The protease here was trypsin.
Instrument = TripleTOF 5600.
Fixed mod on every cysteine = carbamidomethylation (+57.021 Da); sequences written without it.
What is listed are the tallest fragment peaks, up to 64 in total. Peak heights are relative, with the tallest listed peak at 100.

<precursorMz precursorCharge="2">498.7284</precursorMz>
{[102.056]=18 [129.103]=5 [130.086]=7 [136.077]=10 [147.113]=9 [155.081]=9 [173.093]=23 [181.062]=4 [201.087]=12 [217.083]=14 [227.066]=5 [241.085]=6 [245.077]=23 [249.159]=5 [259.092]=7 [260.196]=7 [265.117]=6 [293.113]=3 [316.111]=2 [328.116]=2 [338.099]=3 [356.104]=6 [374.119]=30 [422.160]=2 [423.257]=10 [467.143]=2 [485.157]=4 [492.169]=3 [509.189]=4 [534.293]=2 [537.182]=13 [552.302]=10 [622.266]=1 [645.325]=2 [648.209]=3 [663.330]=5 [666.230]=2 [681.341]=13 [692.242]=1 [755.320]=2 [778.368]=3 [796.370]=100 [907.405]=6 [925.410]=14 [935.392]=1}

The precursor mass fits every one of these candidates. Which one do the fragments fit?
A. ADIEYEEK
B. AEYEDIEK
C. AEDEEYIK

Best fit: C

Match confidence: 99%
Assignments:
- 147.113: y1
- 260.196: y2
- 423.257: y3
- 552.302: y4
- 681.341: y5
- 796.370: y6
- 925.410: y7
- 201.087: b2
- 316.111: b3
- 129.103: y1-H2O
- 130.086: y1-NH3
- 534.293: y4-H2O
- 663.330: y5-H2O
- 778.368: y6-H2O
- 907.405: y7-H2O
- 173.093: a2
- 217.083: int. ED-CO
- 227.066: int. ED-H2O
- 245.077: int. ED
- 259.092: int. EE
- 265.117: int. EY-CO
- 293.113: int. EY
- 374.119: int. EDE
- 537.182: int. DEEY
- 136.077: immonium Y